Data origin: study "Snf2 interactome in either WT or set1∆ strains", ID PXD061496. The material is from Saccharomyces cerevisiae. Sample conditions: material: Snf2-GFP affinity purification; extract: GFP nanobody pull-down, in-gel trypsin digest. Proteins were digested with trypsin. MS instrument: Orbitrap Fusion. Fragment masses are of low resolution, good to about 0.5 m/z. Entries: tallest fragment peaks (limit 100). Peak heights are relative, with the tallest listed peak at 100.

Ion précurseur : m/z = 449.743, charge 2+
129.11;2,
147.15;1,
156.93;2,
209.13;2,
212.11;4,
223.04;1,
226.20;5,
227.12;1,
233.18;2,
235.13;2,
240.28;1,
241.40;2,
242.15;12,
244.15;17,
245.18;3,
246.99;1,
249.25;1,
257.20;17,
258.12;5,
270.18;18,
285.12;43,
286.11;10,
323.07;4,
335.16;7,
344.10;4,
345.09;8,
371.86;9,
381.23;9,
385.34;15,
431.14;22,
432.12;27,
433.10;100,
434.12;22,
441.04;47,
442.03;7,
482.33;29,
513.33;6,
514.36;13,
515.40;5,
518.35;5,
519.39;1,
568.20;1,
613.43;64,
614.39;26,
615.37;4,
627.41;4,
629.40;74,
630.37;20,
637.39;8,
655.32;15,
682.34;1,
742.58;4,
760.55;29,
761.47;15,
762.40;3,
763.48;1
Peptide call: (+27.99)-QIFTHPK
Reliability: high, 90%
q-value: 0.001 | Protein's organism: Saccharomyces cerevisiae
Ions assigned:
mz,ion
147.15,y1
156.93,b1
226.20,y2-H2O
242.15,a2
244.15,y2
270.18,b2
371.86,y6^2+
381.23,y3
441.04,precursor-H2O^2+
482.33,y4
518.35,b4
519.39,b4 iso1
627.41,a5
629.40,y5
630.37,y5 iso1
637.39,b5-H2O
655.32,b5
742.58,y6